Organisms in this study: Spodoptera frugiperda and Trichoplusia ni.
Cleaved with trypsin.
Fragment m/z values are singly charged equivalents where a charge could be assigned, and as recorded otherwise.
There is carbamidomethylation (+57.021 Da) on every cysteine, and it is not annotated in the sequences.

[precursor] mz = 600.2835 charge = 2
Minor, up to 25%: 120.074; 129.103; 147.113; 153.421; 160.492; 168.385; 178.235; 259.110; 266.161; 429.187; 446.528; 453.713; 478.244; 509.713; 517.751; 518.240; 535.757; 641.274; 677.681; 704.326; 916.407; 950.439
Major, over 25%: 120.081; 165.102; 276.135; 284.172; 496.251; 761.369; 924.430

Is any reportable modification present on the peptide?
None to report.

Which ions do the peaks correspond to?
147.113 = y_1 | 284.172 = y_2 | 496.251 = y_4 | 761.369 = y_7 | 924.430 = y_8 | 276.135 = b_2 | 129.103 = y_1-H2O | 266.161 = y_2-H2O | 478.244 = y_4-H2O | 453.713 = y_8-H2O^2 | 518.240 = y_9-NH3^2 | 259.110 = b_2-NH3 | 429.187 = internal-YGAH | 120.081 = imm. F

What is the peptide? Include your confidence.
FQYGAHPDHK, 0.99

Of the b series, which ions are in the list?
b2.

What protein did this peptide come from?
ubiquitinyl hydrolase 1 (LOC113492721, A0A7E5VD15, Trichoplusia ni), residues 1423 to 1432.

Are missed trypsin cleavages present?
Count: 0.